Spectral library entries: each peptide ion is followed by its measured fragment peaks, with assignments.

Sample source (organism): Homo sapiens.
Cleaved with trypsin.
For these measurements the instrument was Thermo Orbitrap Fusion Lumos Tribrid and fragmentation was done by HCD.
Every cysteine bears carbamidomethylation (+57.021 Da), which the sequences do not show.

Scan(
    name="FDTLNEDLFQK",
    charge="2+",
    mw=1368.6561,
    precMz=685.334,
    peaks={98.295: 3, 101.071: (14, "immonium Q"), 102.055: (4, "immonium E"), 110.071: 22, 114.877: 3, 120.072: 8, 120.081: (100, "immonium F"), 128.466: 3, 129.066: 3, 129.102: (17, "y1-18"), 130.086: (12, "y1-17"), 133.043: 3, 136.050: 4, 136.076: 51, 144.372: 3, 147.113: (20, "y1"), 149.527: 4, 150.887: 3, 153.574: 3, 156.077: 4, 157.134: 11, 169.133: 7, 171.076: 8, 173.128: 8, 175.119: 34, 178.053: 4, 178.267: 12, 178.286: 23, 183.076: 19, 185.128: 7, 187.144: 32, 197.129: 6, 200.103: 26, 205.096: 4, 212.102: 5, 215.138: 11, 216.099: 5, 217.098: 18, 228.135: 6, 235.108: (33, "a2"), 242.151: 4, 244.094: 10, 244.166: 7, 249.160: 16, 251.149: 8, 257.161: (17, "y2-18"), 258.145: (23, "y2-17"), 263.103: (46, "b2"), 265.315: 5, 266.161: 6, 269.164: 4, 274.187: 6, 275.171: (15, "y2"), 276.134: 10, 277.155: 5, 284.170: 13, 302.108: 5, 312.156: 5, 320.123: 5, 346.140: (24, "b3-18"), 358.157: 6, 359.120: (14, "internal NED"), 364.151: (24, "b3"), 376.180: 5, 413.238: 5, 422.240: (29, "y3"), 431.227: 8, 472.204: (14, "internal LNED"), 535.326: (21, "y4"), 573.251: 7, 603.807: 6, 619.267: 5, 620.267: 9, 633.310: 8, 650.351: (13, "y5"), 654.326: 8, 663.330: 10, 663.830: 11, 676.331: (7, "precursor-18^2"), 726.380: 9, 779.391: (13, "y6"), 801.338: 6, 839.463: 7, 856.425: 5, 876.399: 10, 893.437: (32, "y7"), 1006.525: (6, "y8"), 1033.484: 7, 1054.484: 7, 1076.503: 8, 1107.565: (7, "y9"), 1167.569: 10}
)
Certainty: almost certain, 99%

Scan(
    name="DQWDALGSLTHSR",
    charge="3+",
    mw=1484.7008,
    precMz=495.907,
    peaks={98.023: 6, 110.071: (7, "immonium H"), 115.050: 6, 120.080: 4, 129.065: 6, 129.101: 3, 130.065: 13, 130.086: 2, 132.081: 3, 133.060: 52, 133.072: 2, 136.075: 5, 143.117: (3, "internal LG-28"), 157.133: (10, "internal AL-28"), 159.076: (9, "internal DA-28"), 159.091: (40, "immonium W"), 170.059: 8, 171.112: (2, "internal LG"), 173.127: (4, "internal SL-28"), 175.118: (12, "y1"), 178.285: 5, 181.060: 5, 183.112: (2, "internal SL-18"), 184.071: 5, 185.056: 2, 185.128: (3, "internal AL"), 187.071: (9, "internal DA"), 199.070: 3, 200.108: (3, "y3^2"), 201.122: (11, "internal SL"), 202.084: 6, 209.055: 9, 210.039: 4, 214.097: 3, 216.097: (3, "a2"), 226.082: (9, "b2-18"), 227.065: (17, "b2-17"), 239.113: (3, "internal TH"), 240.134: (3, "internal LGS-18"), 242.150: (2, "internal ALG"), 244.092: (36, "b2"), 250.633: (5, "y4^2"), 254.149: 3, 258.144: (2, "internal LGS"), 262.150: (12, "y2"), 270.123: 4, 274.120: (3, "internal WD-28"), 285.086: 13, 286.151: 2, 298.117: 4, 300.154: (3, "internal DAL"), 302.113: (23, "internal WD"), 304.162: 2, 307.174: (4, "y5^2"), 308.102: 9, 328.129: 6, 341.685: (4, "y6-18^2"), 350.690: (5, "y6^2"), 356.124: 7, 357.174: (2, "internal DALG"), 367.140: 5, 370.194: (3, "y7-18^2"), 370.633: 3, 373.150: (19, "internal WDA"), 379.201: (15, "y7^2"), 382.182: (2, "y3-17"), 385.152: 2, 395.136: 2, 399.209: (21, "y3"), 413.146: (8, "b3-17"), 426.738: (2, "y8-18^2"), 430.172: (3, "b3"), 435.743: (13, "y8^2"), 451.126: 3, 471.261: (6, "y9^2"), 483.234: (3, "y4-17"), 484.183: 3, 500.257: (35, "y4"), 510.160: 2, 521.239: 2, 528.776: (6, "y10^2"), 545.338: 6, 583.291: 2, 613.333: 17, 613.803: 6, 636.266: 2, 644.408: 2, 653.377: 3, 671.784: 4, 694.284: 3, 700.373: (24, "y6"), 739.383: (10, "y7-18"), 740.372: (7, "y7-17"), 757.393: (100, "y7"), 800.440: 2, 852.466: (3, "y8-18"), 853.449: (2, "y8-17"), 870.477: (21, "y8"), 941.513: (15, "y9"), 1056.541: (9, "y10")}
)
Certainty: almost certain, 99%

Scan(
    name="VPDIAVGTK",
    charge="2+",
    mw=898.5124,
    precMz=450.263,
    peaks={84.044: 15, 84.080: (25, "immonium K-17"), 86.091: 5, 86.096: (100, "immonium L/I"), 88.039: (6, "immonium D"), 96.235: 5, 101.071: 10, 103.546: 6, 103.726: 4, 104.053: 10, 110.071: 48, 116.070: 15, 120.080: 40, 129.066: 7, 129.102: (19, "y1-18"), 130.086: (13, "y1-17"), 132.101: 6, 133.043: 12, 136.075: 27, 136.359: 4, 141.066: 6, 141.103: 6, 143.118: 10, 147.076: 5, 147.101: 5, 147.112: (19, "y1"), 159.076: 12, 169.134: (5, "a2"), 171.114: 6, 175.118: 22, 178.281: 25, 183.148: 5, 185.091: 19, 185.165: 6, 187.108: 10, 187.143: 6, 197.128: (10, "b2"), 201.123: 9, 213.086: 50, 215.139: 6, 217.134: 5, 223.154: 5, 227.105: 5, 228.133: (7, "internal AVG"), 229.120: 7, 233.059: 6, 235.118: 9, 247.077: 14, 248.160: (8, "y2"), 251.150: 14, 252.068: 5, 260.068: 9, 265.085: 5, 272.169: 8, 276.140: 9, 300.155: (9, "internal DIA"), 304.130: 8, 305.181: (20, "y3"), 319.161: 11, 326.173: (12, "internal PDI"), 330.999: 6, 332.207: 7, 350.221: 6, 352.197: 6, 369.223: 18, 370.221: 5, 379.158: 13, 397.208: (15, "internal PDIA"), 400.729: (29, "y8^2"), 404.249: (17, "y4"), 473.206: 7, 475.285: (15, "y5"), 486.231: 5, 506.290: 9, 557.340: 10, 588.372: (16, "y6"), 703.397: (15, "y7")}
)
Certainty: almost certain, 99%

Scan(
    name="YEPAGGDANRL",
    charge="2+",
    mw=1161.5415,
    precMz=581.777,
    peaks={84.044: (5, "immonium E-18"), 84.081: 6, 86.097: (16, "immonium L/I"), 91.598: 3, 93.484: 4, 94.611: 4, 110.071: 11, 114.402: 4, 120.081: 11, 122.384: 5, 123.749: 5, 129.102: 13, 129.848: 5, 133.043: 6, 136.075: (79, "immonium Y"), 141.102: (49, "internal PA-28"), 147.112: 11, 169.097: (31, "internal PA"), 178.053: 10, 178.280: 31, 179.048: 11, 183.149: 7, 202.086: 11, 215.138: 7, 226.505: 7, 251.151: 7, 265.118: (57, "a2"), 293.113: (17, "b2"), 294.179: 9, 306.158: 7, 321.207: 8, 343.197: 12, 379.179: 12, 435.725: (41, "y9^2"), 473.283: (34, "y4"), 532.732: 10, 536.478: 7, 537.267: 13, 588.312: (7, "y5"), 589.273: 12, 624.259: 10, 645.331: (9, "y6"), 702.354: (97, "y7"), 757.356: 14, 773.391: (100, "y8"), 870.446: (67, "y9"), 1103.683: 7, 1153.660: 9}
)
Certainty: almost certain, 99%